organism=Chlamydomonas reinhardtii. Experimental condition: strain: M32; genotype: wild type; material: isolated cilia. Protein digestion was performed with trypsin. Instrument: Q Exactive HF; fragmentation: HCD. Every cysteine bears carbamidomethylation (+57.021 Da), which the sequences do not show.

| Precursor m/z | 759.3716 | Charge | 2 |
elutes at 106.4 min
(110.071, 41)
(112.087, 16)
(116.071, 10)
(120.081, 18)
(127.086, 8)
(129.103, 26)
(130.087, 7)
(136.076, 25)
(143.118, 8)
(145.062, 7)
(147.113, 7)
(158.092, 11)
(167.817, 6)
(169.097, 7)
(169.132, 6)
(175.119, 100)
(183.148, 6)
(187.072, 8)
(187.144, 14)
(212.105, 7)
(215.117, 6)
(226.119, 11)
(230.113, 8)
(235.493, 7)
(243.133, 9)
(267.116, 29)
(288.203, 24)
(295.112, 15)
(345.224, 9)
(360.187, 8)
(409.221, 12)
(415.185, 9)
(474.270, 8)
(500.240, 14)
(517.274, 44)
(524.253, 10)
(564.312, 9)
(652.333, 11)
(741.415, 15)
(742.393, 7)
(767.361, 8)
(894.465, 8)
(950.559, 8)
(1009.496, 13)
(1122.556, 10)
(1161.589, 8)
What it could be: {"MYTIDEIKDYAR": "99%"}
PTMs: none
Formula: C67H104N16O22S
Calculated monoisotopic mass: 1516.7232 Da
Share of listed intensity explained: 38%
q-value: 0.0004
Protein match: Flagellar associated protein (CHLRE_12g536600v5, A0A2K3D574)
Location: 2373-2384
Order taken from the database: M1-Y2, T3-I4, E6-I7, Y10-A11
Marked peaks:
- imm(R-NH3), 112.087
- imm(Y), 136.076
- y1-NH3, 158.092
- y1, 175.119
- a2, 267.116
- b2, 295.112
- y3, 409.221
- y4, 524.253
- y5, 652.333
- y7, 894.465
- y8, 1009.496